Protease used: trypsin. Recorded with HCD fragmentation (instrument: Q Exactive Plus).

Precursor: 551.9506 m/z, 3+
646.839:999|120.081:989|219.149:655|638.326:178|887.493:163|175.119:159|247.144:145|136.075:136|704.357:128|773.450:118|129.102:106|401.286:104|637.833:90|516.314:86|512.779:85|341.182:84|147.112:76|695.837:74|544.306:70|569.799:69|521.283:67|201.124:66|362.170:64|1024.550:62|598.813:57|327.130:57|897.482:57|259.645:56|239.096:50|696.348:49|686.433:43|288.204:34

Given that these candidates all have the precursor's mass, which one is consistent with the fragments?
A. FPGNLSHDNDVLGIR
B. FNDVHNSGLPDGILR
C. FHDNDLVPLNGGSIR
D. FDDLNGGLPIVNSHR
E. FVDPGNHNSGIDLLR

The answer is E. The b and y ion matches total 2 for A, 4 for B, 2 for C, 1 for D and 13 for E.

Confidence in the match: 99%
Annotation: 646.839 y12(2+); 120.081 F immonium; 219.149 a2; 638.326 y12-17(2+); 887.493 y8; 175.119 y1; 247.144 b2; 704.357 y13(2+); 773.450 y7; 401.286 y3; 637.833 y12-18(2+); 516.314 y4; 512.779 y9(2+); 695.837 y13-17(2+); 569.799 y10(2+); 362.170 b3; 1024.550 y9; 288.204 y2